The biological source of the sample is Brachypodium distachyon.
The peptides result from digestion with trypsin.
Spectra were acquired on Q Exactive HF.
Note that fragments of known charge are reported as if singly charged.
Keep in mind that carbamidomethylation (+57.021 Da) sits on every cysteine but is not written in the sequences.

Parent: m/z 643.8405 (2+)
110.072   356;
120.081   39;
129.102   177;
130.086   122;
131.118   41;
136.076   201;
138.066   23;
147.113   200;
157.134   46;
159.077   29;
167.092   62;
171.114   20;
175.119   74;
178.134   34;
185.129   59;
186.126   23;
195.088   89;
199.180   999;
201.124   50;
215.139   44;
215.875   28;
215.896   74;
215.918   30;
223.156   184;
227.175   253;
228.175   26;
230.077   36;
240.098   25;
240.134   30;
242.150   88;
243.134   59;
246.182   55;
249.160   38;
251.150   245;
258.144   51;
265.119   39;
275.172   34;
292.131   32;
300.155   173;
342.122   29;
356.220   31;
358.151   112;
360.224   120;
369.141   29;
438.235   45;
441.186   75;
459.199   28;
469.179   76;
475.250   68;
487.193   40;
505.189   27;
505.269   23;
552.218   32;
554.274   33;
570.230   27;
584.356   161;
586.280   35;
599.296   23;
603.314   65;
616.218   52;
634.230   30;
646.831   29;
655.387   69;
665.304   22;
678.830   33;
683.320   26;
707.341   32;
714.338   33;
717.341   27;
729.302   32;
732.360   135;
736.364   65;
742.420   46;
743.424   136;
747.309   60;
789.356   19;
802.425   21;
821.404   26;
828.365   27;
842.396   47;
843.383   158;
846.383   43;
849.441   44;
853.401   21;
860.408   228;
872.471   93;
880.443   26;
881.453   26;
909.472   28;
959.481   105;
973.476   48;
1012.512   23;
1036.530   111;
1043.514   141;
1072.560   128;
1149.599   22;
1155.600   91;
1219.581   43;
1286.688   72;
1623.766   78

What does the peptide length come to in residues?
It contains 11 residues.

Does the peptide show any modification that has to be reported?
No modifications to list.

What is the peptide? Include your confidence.
HLGALEDIYQK
Estimated probability: 99%

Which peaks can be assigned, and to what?
110.07 imm(H), 251.15 b2, 136.08 imm(Y), 147.11 y1, 223.16 a2, 129.10 y1-H2O, 130.09 y1-NH3, 1036.53 y9, 242.15 internal-LGA, 736.36 b7, 258.14 y2-NH3, 438.24 y3, 849.44 b8, 275.17 y2, 1012.51 b9